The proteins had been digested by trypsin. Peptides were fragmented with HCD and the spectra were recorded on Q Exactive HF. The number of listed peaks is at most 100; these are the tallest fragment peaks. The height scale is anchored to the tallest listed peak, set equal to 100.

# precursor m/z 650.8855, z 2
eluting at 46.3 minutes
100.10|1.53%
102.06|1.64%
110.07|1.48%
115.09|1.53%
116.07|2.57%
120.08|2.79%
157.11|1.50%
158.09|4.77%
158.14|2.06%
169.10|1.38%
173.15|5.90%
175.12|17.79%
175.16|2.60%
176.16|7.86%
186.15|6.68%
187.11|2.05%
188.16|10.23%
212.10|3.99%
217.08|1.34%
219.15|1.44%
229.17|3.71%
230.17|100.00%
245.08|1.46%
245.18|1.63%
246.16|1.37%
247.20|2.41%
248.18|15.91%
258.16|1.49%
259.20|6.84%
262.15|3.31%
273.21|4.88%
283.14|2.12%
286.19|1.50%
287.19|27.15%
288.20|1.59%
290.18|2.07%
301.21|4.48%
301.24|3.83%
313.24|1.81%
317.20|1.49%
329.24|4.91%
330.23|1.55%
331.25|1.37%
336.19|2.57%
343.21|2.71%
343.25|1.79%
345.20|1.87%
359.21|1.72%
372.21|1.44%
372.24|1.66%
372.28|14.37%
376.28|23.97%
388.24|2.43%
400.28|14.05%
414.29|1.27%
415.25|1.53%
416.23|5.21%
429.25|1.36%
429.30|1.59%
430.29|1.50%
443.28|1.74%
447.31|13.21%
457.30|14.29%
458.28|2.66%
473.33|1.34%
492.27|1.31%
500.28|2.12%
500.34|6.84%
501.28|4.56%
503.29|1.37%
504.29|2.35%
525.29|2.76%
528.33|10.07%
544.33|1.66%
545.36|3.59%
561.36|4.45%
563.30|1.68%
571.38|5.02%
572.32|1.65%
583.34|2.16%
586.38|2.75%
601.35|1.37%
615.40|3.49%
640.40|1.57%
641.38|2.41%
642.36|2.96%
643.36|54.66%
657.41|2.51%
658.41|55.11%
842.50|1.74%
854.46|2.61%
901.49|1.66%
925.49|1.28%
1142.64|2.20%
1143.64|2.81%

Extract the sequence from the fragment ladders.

The neutral mass of the precursor (m/z 650.8855, 2+) is 1299.756 Da.

In the y series, reading runs from the C-terminus and begins at water plus a proton (19.018):
y1 376.28: +357.26 = K(+229.16)
y2 447.31: +71.03 = A
y3 561.36: +114.05 = N
y4 658.41: +97.05 = P
y? 901.49: +243.08 = a gap that could be D + Q, or E + N
Beyond the last y ion, up to the whole peptide (MH+): 399.27 = a gap that could be A + V, or G + L/I, after taking off the terminal +229.16

b series, N-terminal end first, starting from the mass of a proton (1.007):
b1 287.19: +286.18 = G with the terminal +229.16
b2 400.28: +113.09 = L/I
b3 457.30: +57.02 = G
b4 528.33: +71.03 = A
b5 643.36: +115.03 = D
b7 854.46: +211.10 = a gap that could be N + P
b8 925.49: +71.03 = A
Remaining mass between the last b ion and MH+ - H2O: 357.26 = K(+229.16)

The spectrum matches (tmt)-GLGADPNAK(tmt), whose calculated mass is 1299.755 Da. The mass differences alone cannot distinguish L from I.

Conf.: confident, 99%
Assignments:
376.28: y1
447.31: y2
561.36: y3
658.41: y4
901.49: y7
287.19: b1
400.28: b2
457.30: b3
528.33: b4
643.36: b5
854.46: b7
925.49: b8
430.29: y2-NH3
544.33: y3-NH3
640.40: y4-H2O
641.38: y4-NH3
259.20: a1
372.28: a2
429.30: a3
500.34: a4
212.10: int. PN
283.14: int. PNA
230.17: whole tag